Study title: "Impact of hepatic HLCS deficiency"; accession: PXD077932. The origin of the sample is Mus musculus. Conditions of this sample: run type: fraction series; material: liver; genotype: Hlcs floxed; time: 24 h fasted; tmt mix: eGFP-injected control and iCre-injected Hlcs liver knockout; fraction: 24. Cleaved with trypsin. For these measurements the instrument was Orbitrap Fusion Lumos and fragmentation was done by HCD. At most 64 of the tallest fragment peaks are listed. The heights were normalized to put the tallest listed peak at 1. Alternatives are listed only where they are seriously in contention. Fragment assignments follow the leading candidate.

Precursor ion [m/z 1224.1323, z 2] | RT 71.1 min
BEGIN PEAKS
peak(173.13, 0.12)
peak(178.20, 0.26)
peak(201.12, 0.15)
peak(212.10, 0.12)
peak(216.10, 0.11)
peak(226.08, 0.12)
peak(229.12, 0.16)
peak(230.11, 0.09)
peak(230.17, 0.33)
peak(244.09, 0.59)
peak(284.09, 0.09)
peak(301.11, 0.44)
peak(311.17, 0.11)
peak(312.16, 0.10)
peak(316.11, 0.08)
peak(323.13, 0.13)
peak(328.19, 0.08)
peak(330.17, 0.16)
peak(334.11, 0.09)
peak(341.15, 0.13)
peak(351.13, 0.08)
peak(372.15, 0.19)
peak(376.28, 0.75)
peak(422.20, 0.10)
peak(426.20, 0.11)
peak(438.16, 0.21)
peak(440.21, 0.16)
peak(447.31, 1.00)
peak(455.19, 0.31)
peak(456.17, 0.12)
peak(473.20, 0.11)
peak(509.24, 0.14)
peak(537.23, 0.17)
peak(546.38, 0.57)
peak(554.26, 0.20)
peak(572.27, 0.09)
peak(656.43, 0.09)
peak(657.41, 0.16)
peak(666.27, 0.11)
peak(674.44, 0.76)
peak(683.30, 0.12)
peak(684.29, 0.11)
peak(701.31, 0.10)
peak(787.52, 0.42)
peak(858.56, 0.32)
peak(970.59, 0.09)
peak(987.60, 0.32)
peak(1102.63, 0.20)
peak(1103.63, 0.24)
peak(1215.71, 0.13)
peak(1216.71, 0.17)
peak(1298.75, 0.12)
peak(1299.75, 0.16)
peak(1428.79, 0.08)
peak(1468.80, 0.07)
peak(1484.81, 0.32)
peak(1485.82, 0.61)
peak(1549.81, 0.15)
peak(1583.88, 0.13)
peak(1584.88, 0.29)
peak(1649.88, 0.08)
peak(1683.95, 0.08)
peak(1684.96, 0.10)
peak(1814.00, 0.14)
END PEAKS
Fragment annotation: 376.28 is y1 +K(tmt) | 447.31 is y2 +A | 546.38 is y3 +V | 674.44 is y4 +Q | 787.52 is y5 +I | 858.56 is y6 +A | 987.60 is y7 +E | 1102.63 is y8 +D | 1215.71 is y9 +L | 244.09 is b2 +NE | 301.11 is b3 +G | 372.15 is b4 +A | 473.20 is b5 +T | 572.27 is b6 +V | 701.31 is b7 +E | 656.43 is y4-H2O | 657.41 is y4-NH3 | 1298.75 is y10-CH4SO | 1484.81 is y12-CH4SO | 1583.88 is y13-CH4SO | 226.08 is b2-H2O | 284.09 is b3-NH3 | 455.19 is b5-H2O | 456.17 is b5-NH3 | 554.26 is b6-H2O | 683.30 is b7-H2O | 684.29 is b7-NH3 | 216.10 is a2 | 173.13 is int TV-CO | 201.12 is int TV | 212.10 is int GAT-H2O | 229.12 is int VE | 230.11 is int GAT | 312.16 is int TVE-H2O | 316.11 is int DEA | 328.19 is int VEV | 330.17 is int TVE | 334.11 is int GEM(ox) | 230.17 is whole tag | 1103.63 is y8 isotope | 1216.71 is y9 isotope | 1299.75 is y10-CH4SO isotope
Candidates, best first: {"NEGATVEVVGEM(ox)LDEAIQVAK(tmt)": "high, 99%"}
Theoretical neutral mass: 2446.2464 Da
Precursor error: +1.5 ppm
Explained intensity: 75%
Cleavages seen: 15 of 20
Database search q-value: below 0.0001
Protein match: L-serine dehydratase/L-threonine deaminase (Sds, Q8VBT2)
Species: Mus musculus
Precursor neutral mass: 2446.250 Da
Residues whose order the peaks leave open: N1-E2, V8-M12